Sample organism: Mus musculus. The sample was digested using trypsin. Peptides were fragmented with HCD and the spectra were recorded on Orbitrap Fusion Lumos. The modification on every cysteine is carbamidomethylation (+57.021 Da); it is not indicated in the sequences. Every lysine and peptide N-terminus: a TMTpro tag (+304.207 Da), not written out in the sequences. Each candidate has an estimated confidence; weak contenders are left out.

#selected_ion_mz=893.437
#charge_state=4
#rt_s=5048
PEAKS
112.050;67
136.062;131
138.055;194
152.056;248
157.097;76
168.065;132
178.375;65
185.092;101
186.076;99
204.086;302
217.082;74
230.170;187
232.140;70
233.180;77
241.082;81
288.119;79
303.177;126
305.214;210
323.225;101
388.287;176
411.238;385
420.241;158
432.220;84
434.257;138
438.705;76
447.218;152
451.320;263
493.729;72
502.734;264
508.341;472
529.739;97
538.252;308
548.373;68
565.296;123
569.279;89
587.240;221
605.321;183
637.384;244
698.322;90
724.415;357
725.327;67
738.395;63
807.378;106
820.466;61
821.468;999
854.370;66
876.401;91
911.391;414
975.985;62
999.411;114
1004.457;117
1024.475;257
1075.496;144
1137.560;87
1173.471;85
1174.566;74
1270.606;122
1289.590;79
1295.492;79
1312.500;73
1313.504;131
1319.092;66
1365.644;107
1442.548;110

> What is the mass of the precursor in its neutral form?
3569.719 Da, where the mass equals 4 times (m/z − 1.00728).

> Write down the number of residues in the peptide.
Peptide length = 26 residues.

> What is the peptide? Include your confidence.
  DGQSDS(+79.97)QAVDGDGKTEASEALPSEGK	strong, 90%
  DGQS(+79.97)DSQAVDGDGKTEASEALPSEGK	very weak, 10%
The peaks do not settle the modification site.

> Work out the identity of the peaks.
y1 = 451.320 | y2 = 508.341 | y3 = 637.384 | y4 = 724.415 | y5 = 821.468 | y5++ = 411.238 | b1 = 420.241 | b3 = 605.321 | b5 = 807.378 | b8 = 1173.471 | b15++ = 1075.496 | b20++ = 1319.092 | b6-H3PO4 = 876.401 | b7-H3PO4 = 1004.457 | b9-H3PO4 = 1174.566 | b10-H3PO4 = 1289.590 | b14-H3PO4++ = 975.985 | int(EAS) = 288.119 | cleaved tag = 305.214